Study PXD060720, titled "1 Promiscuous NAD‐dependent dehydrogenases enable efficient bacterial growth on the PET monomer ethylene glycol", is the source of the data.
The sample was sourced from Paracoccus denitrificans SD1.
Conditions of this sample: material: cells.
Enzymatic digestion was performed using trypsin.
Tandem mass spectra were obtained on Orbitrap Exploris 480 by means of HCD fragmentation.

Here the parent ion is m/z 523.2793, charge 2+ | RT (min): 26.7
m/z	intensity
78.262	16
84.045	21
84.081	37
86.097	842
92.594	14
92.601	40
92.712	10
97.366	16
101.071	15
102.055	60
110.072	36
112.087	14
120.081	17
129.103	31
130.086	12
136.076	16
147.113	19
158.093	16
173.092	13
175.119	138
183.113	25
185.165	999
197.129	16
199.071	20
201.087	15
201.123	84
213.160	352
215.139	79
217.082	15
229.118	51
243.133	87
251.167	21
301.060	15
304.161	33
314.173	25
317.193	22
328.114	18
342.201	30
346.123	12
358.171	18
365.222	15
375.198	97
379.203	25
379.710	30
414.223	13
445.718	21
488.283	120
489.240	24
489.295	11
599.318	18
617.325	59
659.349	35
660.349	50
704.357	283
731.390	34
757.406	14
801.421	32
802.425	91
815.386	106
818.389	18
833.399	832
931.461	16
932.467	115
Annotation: a2 185.165 | imm L/I 86.097 | y7 833.399 | b2 213.160 | y6 704.357 | y1 175.119 | y4 488.283 | y8 932.467 | y7-H2O 815.386 | y3 375.198 | internal VE-CO 201.123 | imm E 102.055 | y5 617.325 | internal VE 229.118 | y2 304.161 | b3 342.201 | imm E-H2O 84.045 | internal ES-H2O 199.071 | y5-H2O 599.318 | y3-NH3 358.171 | internal ESE-H2O 328.114 | y1-NH3 158.093 | internal ES 217.082 | internal AE 201.087 | imm R-NH3 112.087 | internal AE-CO 173.092 | internal ESE 346.123
Putative peptide: LVESELAER
Match confidence: 0.99
Molecular formula: C44H76N12O17; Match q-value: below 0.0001; Taxon: Paracoccus denitrificans; Neutral mass: 1044.544 Da; Residues the ladder does not order: none
Probably co-isolated: LEAAGLGDAAR/2 at m/z 522.28, with b2 243.133 | b3 314.173 | y3 317.193 | y5 489.240 | y7 659.349 | y9 801.421